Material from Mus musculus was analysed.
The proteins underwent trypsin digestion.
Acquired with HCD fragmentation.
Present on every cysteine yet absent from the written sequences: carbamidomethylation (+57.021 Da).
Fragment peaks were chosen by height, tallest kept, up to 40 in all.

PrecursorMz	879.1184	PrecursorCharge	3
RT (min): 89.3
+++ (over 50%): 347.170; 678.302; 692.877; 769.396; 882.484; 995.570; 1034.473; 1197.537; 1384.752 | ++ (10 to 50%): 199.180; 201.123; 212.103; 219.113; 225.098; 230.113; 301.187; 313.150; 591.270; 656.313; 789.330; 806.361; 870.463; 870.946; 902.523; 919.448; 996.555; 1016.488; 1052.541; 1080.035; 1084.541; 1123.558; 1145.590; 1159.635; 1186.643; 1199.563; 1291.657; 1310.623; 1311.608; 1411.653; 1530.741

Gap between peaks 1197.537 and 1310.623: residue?
Peak-to-peak difference 113.086; matches leucine or isoleucine (L/I), residue mass 113.084.

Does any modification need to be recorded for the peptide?
Modifications to report: none.

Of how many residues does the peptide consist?
24 residues long.

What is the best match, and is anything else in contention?
SHAVFNIIITQTLYDLQSGNSGEK
Match confidence: confident

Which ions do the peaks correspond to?
591.270: y6, 678.302: y7, 806.361: y8, 919.448: y9, 1034.473: y10, 1197.537: y11, 1310.623: y12, 1411.653: y13, 225.098: b2, 656.313: b6, 769.396: b7, 882.484: b8, 995.570: b9, 789.330: y8-NH3, 212.103: int. TQ-H2O, 230.113: int. TQ